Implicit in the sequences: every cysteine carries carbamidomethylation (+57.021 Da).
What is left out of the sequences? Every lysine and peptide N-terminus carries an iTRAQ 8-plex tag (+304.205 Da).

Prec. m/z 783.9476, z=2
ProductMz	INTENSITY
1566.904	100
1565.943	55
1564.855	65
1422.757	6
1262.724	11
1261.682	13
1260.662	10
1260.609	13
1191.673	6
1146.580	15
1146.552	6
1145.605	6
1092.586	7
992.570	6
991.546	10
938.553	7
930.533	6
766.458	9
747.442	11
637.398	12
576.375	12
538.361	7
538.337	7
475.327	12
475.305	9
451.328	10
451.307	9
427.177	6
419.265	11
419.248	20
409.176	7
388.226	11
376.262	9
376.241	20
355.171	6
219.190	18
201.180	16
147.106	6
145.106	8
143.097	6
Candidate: AVTPEQWK (prob. 90%)
Modifications: only the fixed ones; Calculated monoisotopic mass: 1565.9027 Da; Share of listed intensity explained: 11%; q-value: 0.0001; Observed mass: 1565.881 Da
Fragment assignments: y2+ at 637.398; y5+ at 991.546; y6+ at 1092.586; y7+ at 1191.673; b2+ at 475.327; b3+ at 576.375; b6+ at 930.533

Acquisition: Taxon: Arachis hypogaea. Experimental condition: run type: fraction series; material: shell; extract: high-pH reversed-phase peptide fraction; itraq channels: mixed treatment conditions. The sample was digested using trypsin. Instrument: TripleTOF 5600.